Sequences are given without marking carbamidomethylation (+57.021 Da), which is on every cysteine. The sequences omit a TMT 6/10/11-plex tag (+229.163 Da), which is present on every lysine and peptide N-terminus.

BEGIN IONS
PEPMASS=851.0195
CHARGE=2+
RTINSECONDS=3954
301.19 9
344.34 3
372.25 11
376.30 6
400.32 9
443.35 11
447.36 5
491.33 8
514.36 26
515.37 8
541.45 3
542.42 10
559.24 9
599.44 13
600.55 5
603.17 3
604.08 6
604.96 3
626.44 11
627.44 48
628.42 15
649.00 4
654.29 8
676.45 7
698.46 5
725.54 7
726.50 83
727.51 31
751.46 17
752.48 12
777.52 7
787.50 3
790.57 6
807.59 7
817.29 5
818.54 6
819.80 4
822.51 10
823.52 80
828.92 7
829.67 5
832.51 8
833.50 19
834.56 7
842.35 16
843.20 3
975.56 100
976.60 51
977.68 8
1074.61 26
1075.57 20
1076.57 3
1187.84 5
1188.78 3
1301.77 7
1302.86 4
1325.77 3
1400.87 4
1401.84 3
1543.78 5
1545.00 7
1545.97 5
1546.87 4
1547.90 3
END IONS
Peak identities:
mz,ion
376.30,y(1) +K
447.36,y(2) +A
676.45,y(5) +TGA
777.52,y(6) +T
975.56,y(8) +PT
1074.61,y(9) +V
1187.84,y(10) +I
1301.77,y(11) +N
1400.87,y(12) +V
301.19,b(1) +A
400.32,b(2) +V
514.36,b(3) +N
627.44,b(4) +I
726.50,b(5) +V
823.52,b(6) +P
1325.77,b(12)
372.25,a(2)
599.44,a(4)
698.46,a(5)
842.35,p-H2O++
515.37,b(3) iso1
628.42,b(4) iso1
727.51,b(5) iso1
976.60,y(8) iso1
1075.57,y(9) iso1
1188.78,y(10) iso1
1302.86,y(11) iso1
1401.84,y(12) iso1
Possible peptides:
1. AVNIVPTTTGAAK [secure]
Formula: C70[13C]8H135N17[15N]2O22
Backbone bonds with an ion: 10 of 12
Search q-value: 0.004

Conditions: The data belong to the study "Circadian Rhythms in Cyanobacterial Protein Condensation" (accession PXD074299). Source species: Synechococcus elongatus PCC 7942 = FACHB-805. The protease used was trypsin. Measured on Orbitrap Fusion Lumos (CID). Fragment m/z values are accurate only to about 0.5.